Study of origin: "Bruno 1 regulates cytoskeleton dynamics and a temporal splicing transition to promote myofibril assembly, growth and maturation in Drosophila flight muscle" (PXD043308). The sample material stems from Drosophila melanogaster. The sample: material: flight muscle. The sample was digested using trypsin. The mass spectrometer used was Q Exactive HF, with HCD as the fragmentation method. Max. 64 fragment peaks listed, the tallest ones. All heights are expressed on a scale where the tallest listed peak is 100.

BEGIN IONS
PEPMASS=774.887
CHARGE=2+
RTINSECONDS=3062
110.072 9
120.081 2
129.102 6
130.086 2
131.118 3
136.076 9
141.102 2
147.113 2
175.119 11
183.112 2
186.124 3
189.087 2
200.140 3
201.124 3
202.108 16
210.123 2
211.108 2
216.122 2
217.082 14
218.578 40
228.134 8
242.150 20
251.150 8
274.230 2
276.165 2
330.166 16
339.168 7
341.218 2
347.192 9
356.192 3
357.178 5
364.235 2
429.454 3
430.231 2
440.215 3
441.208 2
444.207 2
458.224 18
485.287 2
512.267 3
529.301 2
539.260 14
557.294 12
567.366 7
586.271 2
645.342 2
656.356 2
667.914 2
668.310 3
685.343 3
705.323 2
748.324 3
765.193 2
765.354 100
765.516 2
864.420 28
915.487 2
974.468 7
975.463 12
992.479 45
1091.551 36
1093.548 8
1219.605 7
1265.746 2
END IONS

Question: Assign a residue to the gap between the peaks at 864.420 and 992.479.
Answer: Delta = 128.059; match: glutamine (Q) (residue mass 128.059).

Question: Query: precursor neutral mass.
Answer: In daltons, 1547.759, from (m/z − 1.00728) × 2.

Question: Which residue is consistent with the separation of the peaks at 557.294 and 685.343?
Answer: A gap of 128.049 fits glutamine (Q), residue mass 128.059.

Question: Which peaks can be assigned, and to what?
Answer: 175.119: y1+ +R, 539.260: y5+, 765.354: y7+ +PE, 864.420: y8+ +V, 992.479: y9+ +Q, 1091.551: y10+ +V, 1219.605: y11+ +Q, 217.082: b2+ +TD, 330.166: b3+ +L, 458.224: b4+ +Q, 557.294: b5+ +V, 685.343: b6+ +Q, 748.324: y7-NH3+, 974.468: y9-H2O+, 975.463: y9-NH3+, 440.215: b4-H2O+, 189.087: a2+, 430.231: a4+, 529.301: a5+, 200.140: internal-QV-CO, 228.134: internal-QV, 242.150: internal-LQ, 341.218: internal-LQV, 356.192: internal-QVQ, 357.178: internal-DLQ, 136.076: imm(Y)

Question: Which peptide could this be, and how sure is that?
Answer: TDLQVQVPEGSYGR (firm, 99%)

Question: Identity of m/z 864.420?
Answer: The peak at m/z 864.420 comes from y8+, that is, the last 8 residues (VPEGSYGR), charge 1+.

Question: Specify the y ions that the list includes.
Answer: y1, y5, y7, y8, y9, y10 and y11.

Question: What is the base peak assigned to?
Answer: m/z 765.354 is assigned as y7+, that is, the last 7 residues (PEGSYGR), charge 1+.

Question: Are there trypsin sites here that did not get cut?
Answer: None were missed.